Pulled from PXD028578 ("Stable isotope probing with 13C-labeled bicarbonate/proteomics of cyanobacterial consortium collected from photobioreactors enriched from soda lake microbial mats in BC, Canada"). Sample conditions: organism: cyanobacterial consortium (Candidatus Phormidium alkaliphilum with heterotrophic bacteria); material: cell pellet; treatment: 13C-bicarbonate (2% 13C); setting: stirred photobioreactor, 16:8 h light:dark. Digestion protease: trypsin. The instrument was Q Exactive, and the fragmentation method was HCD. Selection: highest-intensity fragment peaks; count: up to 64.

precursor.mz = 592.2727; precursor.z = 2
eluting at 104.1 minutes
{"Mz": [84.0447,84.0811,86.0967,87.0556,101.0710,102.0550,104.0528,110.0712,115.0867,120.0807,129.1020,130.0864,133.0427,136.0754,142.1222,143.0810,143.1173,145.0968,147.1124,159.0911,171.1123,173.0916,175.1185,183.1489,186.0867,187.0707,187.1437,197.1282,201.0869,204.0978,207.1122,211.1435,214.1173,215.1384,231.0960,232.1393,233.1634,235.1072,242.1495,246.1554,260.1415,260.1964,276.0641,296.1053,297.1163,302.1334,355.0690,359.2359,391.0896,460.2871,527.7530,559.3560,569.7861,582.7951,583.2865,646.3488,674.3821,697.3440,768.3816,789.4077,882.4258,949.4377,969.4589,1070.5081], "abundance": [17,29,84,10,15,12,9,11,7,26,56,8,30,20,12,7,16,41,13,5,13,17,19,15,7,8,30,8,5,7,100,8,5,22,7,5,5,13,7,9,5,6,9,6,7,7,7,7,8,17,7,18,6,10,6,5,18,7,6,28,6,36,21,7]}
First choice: SFC(cam)DDVTLAR, probability 99%
Modified residues: carbamidomethylation on C3
Elemental formula: C49H78N14O18S
Calculated mass: 1182.5339 Da
Intensity explained: 41%
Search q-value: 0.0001
Precursor neutral mass: 1182.531 Da
Matched peaks:
207.1122 a2
86.0967 immonium L/I
949.4377 y8
133.0427 immonium C(cam)
789.4077 y7
120.0807 immonium F
175.1185 y1
674.3821 y6
559.3560 y5
460.2871 y4
235.1072 b2
246.1554 y2
391.0896 C(cam)DD internal
359.2359 y3